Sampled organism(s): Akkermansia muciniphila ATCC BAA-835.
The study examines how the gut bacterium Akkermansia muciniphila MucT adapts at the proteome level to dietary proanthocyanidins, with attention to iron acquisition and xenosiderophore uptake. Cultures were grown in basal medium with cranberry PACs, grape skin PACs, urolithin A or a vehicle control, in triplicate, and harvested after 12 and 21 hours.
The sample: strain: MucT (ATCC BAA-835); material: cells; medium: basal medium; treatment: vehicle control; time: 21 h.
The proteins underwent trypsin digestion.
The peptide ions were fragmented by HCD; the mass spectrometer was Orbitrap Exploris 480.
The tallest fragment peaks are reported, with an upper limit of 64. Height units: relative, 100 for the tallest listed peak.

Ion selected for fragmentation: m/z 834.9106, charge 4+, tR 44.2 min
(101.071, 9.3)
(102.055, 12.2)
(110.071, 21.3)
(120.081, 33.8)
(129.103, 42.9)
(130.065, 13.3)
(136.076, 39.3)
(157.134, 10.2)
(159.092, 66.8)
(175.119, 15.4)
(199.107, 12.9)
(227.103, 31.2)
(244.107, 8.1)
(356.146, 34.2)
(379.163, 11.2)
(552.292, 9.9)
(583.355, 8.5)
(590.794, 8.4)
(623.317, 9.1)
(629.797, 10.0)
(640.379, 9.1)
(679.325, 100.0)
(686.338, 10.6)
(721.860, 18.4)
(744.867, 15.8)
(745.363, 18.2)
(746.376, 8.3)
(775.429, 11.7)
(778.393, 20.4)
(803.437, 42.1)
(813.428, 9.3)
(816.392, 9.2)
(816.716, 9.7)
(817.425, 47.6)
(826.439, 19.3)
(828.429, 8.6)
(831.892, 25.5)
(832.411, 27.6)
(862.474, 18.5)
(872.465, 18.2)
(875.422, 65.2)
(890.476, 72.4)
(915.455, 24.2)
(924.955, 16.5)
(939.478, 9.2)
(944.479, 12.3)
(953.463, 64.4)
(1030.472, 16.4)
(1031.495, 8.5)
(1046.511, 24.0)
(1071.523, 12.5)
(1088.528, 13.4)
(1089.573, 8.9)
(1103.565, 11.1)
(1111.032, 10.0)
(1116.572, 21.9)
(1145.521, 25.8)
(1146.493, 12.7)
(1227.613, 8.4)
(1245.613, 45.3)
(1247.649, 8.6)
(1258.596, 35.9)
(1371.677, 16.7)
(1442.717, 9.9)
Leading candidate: AIRELGYSPEEWGVSGYAILDDHVPFMER [secure, 99%]
Theoretical neutral mass: 3335.5921 Da | Mass error: +6.3 ppm
Fragment assignments:
| m/z | ion |
|---|---|
| 102.055 | imm(E) |
| 110.071 | imm(H) |
| 120.081 | imm(F) |
| 136.076 | imm(Y) |
| 157.134 | a(2) |
| 159.092 | imm(W) |
| 175.119 | y(1) |
| 199.107 | internal-PE-CO |
| 227.103 | internal-PE |
| 244.107 | internal-WG |
| 356.146 | internal-PEE |
| 379.163 | internal-SGYA |
| 583.355 | b(5) |
| 623.317 | b(11)(2+) |
| 629.797 | y(10)(2+) |
| 640.379 | b(6) |
| 679.325 | y(5) |
| 686.338 | y(11)(2+) |
| 721.860 | y(12)(2+) |
| 744.867 | b(13)(2+) |
| 745.363 | b(13)(2+) M+1 |
| 778.393 | y(6) |
| 803.437 | b(7) |
| 816.392 | y(21)(3+) |
| 831.892 | y(14)(2+) |
| 872.465 | b(8)-H2O |
| 875.422 | y(15)(2+) |
| 890.476 | b(8) |
| 915.455 | y(7) |
| 924.955 | y(16)(2+) |
| 953.463 | y(17)(2+) |
| 1030.472 | y(8) |
| 1031.495 | b(19)-NH3(2+) |
| 1046.511 | y(18)(2+) |
| 1111.032 | y(19)(2+) |
| 1116.572 | b(10) |
| 1145.521 | y(9) |
| 1227.613 | b(11)-H2O |
| 1245.613 | b(11) |
| 1258.596 | y(10) |
| 1371.677 | y(11) |
| 1442.717 | y(12) |